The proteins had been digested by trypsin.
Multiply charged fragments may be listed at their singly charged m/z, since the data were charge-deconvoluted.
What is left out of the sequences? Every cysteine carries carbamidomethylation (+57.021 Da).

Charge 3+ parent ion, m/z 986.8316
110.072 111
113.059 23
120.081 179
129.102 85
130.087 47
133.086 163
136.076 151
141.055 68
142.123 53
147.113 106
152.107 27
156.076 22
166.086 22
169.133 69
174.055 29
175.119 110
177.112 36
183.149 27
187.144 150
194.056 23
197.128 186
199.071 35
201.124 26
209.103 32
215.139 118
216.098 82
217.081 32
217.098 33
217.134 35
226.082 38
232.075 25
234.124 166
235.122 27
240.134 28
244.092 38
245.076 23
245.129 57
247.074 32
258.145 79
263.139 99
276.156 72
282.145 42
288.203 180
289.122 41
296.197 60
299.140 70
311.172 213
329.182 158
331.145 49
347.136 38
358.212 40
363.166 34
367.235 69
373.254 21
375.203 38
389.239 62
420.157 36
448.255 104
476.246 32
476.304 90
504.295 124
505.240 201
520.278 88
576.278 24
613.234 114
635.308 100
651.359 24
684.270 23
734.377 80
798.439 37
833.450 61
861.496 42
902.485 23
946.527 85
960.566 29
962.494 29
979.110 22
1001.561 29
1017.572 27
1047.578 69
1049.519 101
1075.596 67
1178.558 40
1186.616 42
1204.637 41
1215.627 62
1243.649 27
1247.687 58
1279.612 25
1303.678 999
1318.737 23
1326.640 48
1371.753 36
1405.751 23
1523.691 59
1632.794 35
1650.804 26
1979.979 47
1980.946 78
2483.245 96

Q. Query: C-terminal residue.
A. Lysine (K)

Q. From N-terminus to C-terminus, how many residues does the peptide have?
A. 26 amino acid residues.

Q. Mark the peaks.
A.
147.113	y1 +K
276.156	y2 +E
389.239	y3 +I
520.278	y4 +M
635.308	y5 +D
734.377	y6 +V
833.450	y7 +V
962.494	y8 +E
1049.519	y9 +S
1178.558	y10 +E
1279.612	y11 +T
1523.691	y13 +DE
1979.979	y17
2483.245	y22
215.139	b2 +LT
329.182	b3 +N
476.246	b4 +F
129.102	y1-H2O
130.087	y1-NH3
258.145	y2-H2O
197.128	b2-H2O
311.172	b3-H2O
1318.737	b12-H2O
187.144	a2
448.255	a4
296.197	PVV internal
358.212	PFL internal
363.166	TNF internal
367.235	PVVA internal
504.295	PVVAH internal
110.072	imm. H
120.081	imm. F

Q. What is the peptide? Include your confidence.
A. LTNFPVVAHPFLVDETESEVVDMIEK (0.99)

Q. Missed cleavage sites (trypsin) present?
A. Zero.